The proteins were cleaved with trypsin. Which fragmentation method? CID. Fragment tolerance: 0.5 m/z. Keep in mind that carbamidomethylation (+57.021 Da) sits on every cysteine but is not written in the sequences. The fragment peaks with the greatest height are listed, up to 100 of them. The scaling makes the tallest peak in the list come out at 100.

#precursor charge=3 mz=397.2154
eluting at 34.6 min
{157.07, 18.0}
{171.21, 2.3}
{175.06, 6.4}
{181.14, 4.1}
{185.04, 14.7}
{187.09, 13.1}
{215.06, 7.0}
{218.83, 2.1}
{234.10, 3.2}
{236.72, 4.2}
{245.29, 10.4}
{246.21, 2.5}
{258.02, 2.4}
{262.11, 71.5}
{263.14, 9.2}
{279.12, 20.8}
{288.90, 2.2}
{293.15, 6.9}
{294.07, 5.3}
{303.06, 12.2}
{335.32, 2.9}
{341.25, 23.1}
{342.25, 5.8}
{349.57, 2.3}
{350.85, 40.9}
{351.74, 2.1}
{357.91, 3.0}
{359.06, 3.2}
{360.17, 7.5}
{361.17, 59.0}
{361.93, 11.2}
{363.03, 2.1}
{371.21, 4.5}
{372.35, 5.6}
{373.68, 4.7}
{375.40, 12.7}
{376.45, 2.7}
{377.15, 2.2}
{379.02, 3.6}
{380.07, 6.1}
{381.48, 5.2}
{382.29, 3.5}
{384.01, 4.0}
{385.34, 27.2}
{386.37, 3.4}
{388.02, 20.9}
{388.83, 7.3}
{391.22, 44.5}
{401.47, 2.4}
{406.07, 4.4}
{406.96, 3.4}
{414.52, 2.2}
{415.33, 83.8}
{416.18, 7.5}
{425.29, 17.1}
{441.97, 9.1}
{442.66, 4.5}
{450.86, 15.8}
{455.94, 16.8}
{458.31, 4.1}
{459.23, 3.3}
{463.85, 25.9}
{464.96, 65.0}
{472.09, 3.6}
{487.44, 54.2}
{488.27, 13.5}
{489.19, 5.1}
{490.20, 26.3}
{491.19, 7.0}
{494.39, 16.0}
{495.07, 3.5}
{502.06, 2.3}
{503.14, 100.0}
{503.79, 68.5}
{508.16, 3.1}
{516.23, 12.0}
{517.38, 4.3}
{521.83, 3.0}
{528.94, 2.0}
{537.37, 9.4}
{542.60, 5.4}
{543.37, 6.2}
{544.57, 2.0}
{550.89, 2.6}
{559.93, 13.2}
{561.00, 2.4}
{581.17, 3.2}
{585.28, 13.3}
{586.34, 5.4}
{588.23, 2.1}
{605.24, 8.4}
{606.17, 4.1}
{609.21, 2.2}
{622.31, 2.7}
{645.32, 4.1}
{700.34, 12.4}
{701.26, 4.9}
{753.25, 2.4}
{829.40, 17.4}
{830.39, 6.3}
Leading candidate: ALRPFDEVSR (99%)
Molecular formula: C52H84N16O16
Monoisotopic mass: 1188.6251 Da
Intensity explained: 56%
Bond coverage: 8 of 9
Observed mass: 1188.624 Da
Stretches of unproven order: P4-F5
Ion assignments: 157.07 (a2 or y1-18), 175.06 (y1), 185.04 (b2), 262.11 (y2), 303.06 (y5^2+), 341.25 (b3), 350.85 (b6^2+), 361.17 (y3), 391.22 (precursor-18^3+), 415.33 (b7^2+), 425.29 (y7^2+), 455.94 (b8-18^2+), 464.96 (b8^2+), 490.20 (y4), 491.19 (y4 isotope), 494.39 (y8-18^2+), 503.14 (y8^2+), 559.93 (y9^2+), 585.28 (b5), 586.34 (b5 isotope), 605.24 (y5), 606.17 (y5 isotope), 700.34 (b6), 701.26 (b6 isotope), 829.40 (b7), 830.39 (b7 isotope)